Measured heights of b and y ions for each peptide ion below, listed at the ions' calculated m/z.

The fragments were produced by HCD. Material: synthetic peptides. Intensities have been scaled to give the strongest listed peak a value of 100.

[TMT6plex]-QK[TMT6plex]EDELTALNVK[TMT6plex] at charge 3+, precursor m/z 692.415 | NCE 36
358.229 7 b1
376.276 50 y1
422.768 9 b3²⁺
475.344 26 y2
480.282 100 b4²⁺
544.803 66 b5²⁺
589.387 62 y3
601.345 48 b6²⁺
651.869 70 b7²⁺
687.387 89 b8²⁺
702.471 33 y4
743.930 33 b9²⁺
773.508 28 y5
800.951 32 b10²⁺
850.485 8 b11²⁺
859.509 7 y11²⁺
874.556 21 y6
959.556 64 b4
987.640 8 y7
1088.599 5 b5
1116.683 16 y8
1201.683 8 b6
1231.710 2 y9
1302.731 6 b7
1373.768 4 b8
1600.895 4 b10

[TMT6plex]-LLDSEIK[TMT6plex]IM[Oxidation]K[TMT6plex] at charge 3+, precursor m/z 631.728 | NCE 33
343.254 43 b1
376.276 24 y1
456.338 22 b2
497.330 14 y4²⁺
523.311 14 y2
553.872 34 y5²⁺
571.365 100 b3
618.393 7 y6²⁺
629.395 77 b7²⁺
636.395 11 y3
658.397 8 b4
661.910 99 y7²⁺
685.937 32 b8²⁺
719.423 17 y8²⁺
759.454 15 b9²⁺
775.965 36 y9²⁺
787.440 28 b5
900.524 6 b6

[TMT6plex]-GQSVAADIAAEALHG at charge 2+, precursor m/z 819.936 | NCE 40
213.098 72 y2
287.192 5 b1
326.182 6 y3
397.219 3 y4
415.250 10 b2
502.282 17 b3
526.262 1 y5
597.299 1 y6
601.351 29 b4
672.388 25 b5
743.425 13 b6
858.452 100 b7
971.536 16 b8
1042.573 16 b9
1113.610 8 b10
1242.653 11 b11
1313.690 4 b12

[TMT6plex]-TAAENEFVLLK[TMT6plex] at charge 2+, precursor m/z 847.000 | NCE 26
331.218 38 b1
376.276 100 y1
402.255 33 b2
473.292 31 b3
489.360 52 y2
602.335 45 b4
602.444 67 y3
701.512 27 y4
716.378 20 b5
845.420 57 b6
848.581 40 y5
977.623 17 y6
992.489 44 b7
1091.557 66 b8
1204.641 46 b9
1220.709 25 y8
1291.746 29 y9
1317.725 52 b10
1362.783 28 y10

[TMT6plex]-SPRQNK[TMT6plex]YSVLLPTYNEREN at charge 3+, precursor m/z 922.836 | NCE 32
133.061 2 y1
317.202 7 b1
418.204 14 y3
511.731 7 y8²⁺
547.247 3 y4
568.273 2 y9²⁺
570.356 4 b3
585.361 7 b6²⁺
661.290 4 y5
666.893 15 b7²⁺
710.409 23 b8²⁺
759.943 46 b9²⁺
816.485 95 b10²⁺
824.353 3 y6
873.027 100 b11²⁺
925.401 5 y7
972.078 4 b13²⁺
1022.454 62 y8
1110.631 4 b15²⁺
1135.538 9 y9
1175.152 7 b16²⁺
1248.622 7 y10
1434.722 3 y12

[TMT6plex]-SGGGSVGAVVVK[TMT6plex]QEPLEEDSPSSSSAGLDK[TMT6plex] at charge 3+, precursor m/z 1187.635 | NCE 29
317.202 8 b1
374.224 4 b2
376.276 67 y1
431.245 4 b3
488.267 3 b4
491.303 11 y2
575.299 8 b5
589.317 3 y10²⁺
604.387 5 y3
661.408 17 y4
674.367 12 b6
728.948 25 b12²⁺
731.389 5 b7
732.445 8 y5
792.977 25 b13²⁺
802.426 12 b8
819.477 9 y6
857.499 100 b14²⁺
901.494 21 b9
906.025 4 b15²⁺
906.509 12 y7
924.457 8 y16²⁺
962.567 21 b16²⁺
993.541 8 y8
1000.562 18 b10
1027.088 26 b17²⁺
1080.573 9 y9
1091.610 16 b18²⁺
1099.631 16 b11
1149.123 99 b19²⁺
1177.626 38 y10
1192.639 25 b20²⁺
1231.637 12 y19²⁺
1264.658 70 y11
1281.171 12 y20²⁺
1284.682 5 b22²⁺
1328.198 4 b23²⁺
1330.705 12 y21²⁺
1371.714 3 b24²⁺
1379.685 11 y12
1380.239 7 y22²⁺
1415.229 4 b25²⁺
1415.758 8 y23²⁺
1444.269 11 y24²⁺
1450.748 5 b26²⁺
1456.889 5 b12
1479.259 3 b27²⁺
1508.728 12 y13
1535.801 3 b28²⁺
1584.947 4 b13
1593.314 24 b29²⁺
1594.340 17 y28²⁺
1622.851 7 y29²⁺
1637.770 7 y14
1713.990 9 b14
1847.907 25 y16
1976.950 4 y17

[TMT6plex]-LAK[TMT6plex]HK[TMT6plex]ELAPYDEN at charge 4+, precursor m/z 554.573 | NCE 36
133.061 9 y1
343.254 1 b1
386.278 3 b3²⁺
422.627 5 b5³⁺
454.808 1 b4²⁺
465.641 23 b6³⁺
503.336 40 b7³⁺
527.015 100 b8³⁺
559.366 7 b9³⁺
613.720 9 b10³⁺
652.062 53 b11³⁺
695.077 8 b12³⁺
697.958 2 b6²⁺
754.500 2 b7²⁺
790.019 4 b8²⁺

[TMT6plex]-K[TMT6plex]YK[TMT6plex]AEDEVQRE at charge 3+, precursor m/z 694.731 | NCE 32
304.162 3 y2
432.220 2 y3
531.289 20 y4
554.378 9 b3²⁺
587.428 7 b1
589.897 7 b4²⁺
654.418 18 b5²⁺
660.331 57 y5
666.852 4 y9²⁺
711.932 100 b6²⁺
748.383 9 y10²⁺
775.358 10 y6
776.453 26 b7²⁺
825.987 13 b8²⁺
890.016 11 b9²⁺
975.438 6 y8

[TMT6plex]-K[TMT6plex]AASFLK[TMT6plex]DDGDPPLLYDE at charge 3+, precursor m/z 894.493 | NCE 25
148.060 2 y1
263.087 9 y2
426.151 8 y3
538.847 1 b6²⁺
539.235 4 y4
717.476 2 b7²⁺
749.372 2 y6
774.990 6 b8²⁺
832.503 14 b9²⁺
846.424 32 y7
861.014 2 b10²⁺
918.527 100 b11²⁺
967.054 4 b12²⁺
1018.473 2 y9
1072.122 14 b14²⁺
1128.664 18 b15²⁺
1210.196 3 b16²⁺

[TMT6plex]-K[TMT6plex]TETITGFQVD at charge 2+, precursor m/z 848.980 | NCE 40
134.045 15 y1
233.113 5 y2
361.172 2 y3
516.329 46 b5²⁺
566.853 51 b6²⁺
587.428 23 b1
595.363 100 b7²⁺
668.897 14 b8²⁺
688.476 5 b2
732.927 12 b9²⁺
817.518 19 b3
918.566 29 b4
1031.650 12 b5
1132.698 8 b6
1189.719 15 b7
1336.788 6 b8

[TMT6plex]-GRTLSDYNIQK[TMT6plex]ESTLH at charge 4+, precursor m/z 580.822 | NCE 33
156.077 100 y1
222.150 2 b2²⁺
269.161 8 y2
370.208 2 y3
372.732 1 b5²⁺
430.245 39 b6²⁺
457.241 2 y4
511.777 7 b7²⁺
536.303 2 y7²⁺
544.340 2 b3
568.799 31 b8²⁺
579.002 13 b11³⁺
592.845 1 y8²⁺
622.016 17 b12³⁺
625.341 9 b9²⁺
649.867 1 y9²⁺
651.026 21 b13³⁺
678.699 23 y15³⁺
684.709 31 b14³⁺
689.370 5 b10²⁺
722.404 22 b15³⁺
731.399 2 y10²⁺
832.428 1 y12²⁺
859.484 3 b6
932.520 1 b12²⁺
943.541 1 y6
976.036 1 b13²⁺
1026.560 2 b14²⁺
1136.590 1 b8

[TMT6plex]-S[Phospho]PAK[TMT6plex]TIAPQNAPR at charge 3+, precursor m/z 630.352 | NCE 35
175.119 15 y1
272.172 10 y2
341.685 5 y6²⁺
343.209 5 y3
397.169 45 b1
457.252 4 y4
461.762 9 b4²⁺
568.828 6 b6²⁺
585.310 2 y5
662.899 12 y10²⁺
682.363 29 y6
698.417 5 y11²⁺
716.902 5 b9²⁺
746.943 100 y12²⁺
753.400 21 y7
773.923 4 b10²⁺
857.968 3 b12²⁺
866.484 14 y8
967.532 11 y9